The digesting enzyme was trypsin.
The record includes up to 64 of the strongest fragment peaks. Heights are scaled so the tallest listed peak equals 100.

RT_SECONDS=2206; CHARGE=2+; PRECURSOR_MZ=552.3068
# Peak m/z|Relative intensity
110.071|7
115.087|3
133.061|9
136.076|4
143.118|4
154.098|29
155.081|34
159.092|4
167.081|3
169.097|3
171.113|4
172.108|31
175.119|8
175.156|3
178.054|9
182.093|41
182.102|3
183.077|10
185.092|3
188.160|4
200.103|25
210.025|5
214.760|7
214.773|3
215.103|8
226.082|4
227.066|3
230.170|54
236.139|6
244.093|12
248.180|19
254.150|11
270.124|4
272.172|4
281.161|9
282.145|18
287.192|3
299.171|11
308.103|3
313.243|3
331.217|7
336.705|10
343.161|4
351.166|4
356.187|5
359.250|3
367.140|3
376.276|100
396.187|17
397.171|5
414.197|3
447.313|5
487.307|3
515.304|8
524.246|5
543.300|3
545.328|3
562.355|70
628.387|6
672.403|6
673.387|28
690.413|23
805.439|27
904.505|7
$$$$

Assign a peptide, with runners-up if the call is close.
QAVDQWK(tmt) (0.99)

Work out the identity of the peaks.
internal-AV-CO	143.118
imm(W)	159.092
internal-AV	171.113
a(2)	172.108
b(2)-H2O	182.093
b(2)-NH3	183.077
b(2)	200.103
internal-VD	215.103
whole tag	230.170
internal-DQ	244.093
b(3)-H2O	281.161
b(3)-NH3	282.145
b(3)	299.171
internal-VDQ	343.161
y(1)-NH3	359.250
y(1)	376.276
b(4)-H2O	396.187
b(4)-NH3	397.171
b(4)	414.197
b(5)-H2O	524.246
p-H2O++	543.300
y(2)-NH3	545.328
y(2)	562.355
y(3)-H2O	672.403
y(3)-NH3	673.387
y(3)	690.413
y(4)	805.439
y(5)	904.505

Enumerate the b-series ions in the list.
b2, b3 and b4.

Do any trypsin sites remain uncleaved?
None were missed.

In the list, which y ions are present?
y1, y2, y3, y4 and y5.

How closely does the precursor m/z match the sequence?
The calculated m/z equals 552.3060; accordingly, the error equals +1.5 ppm.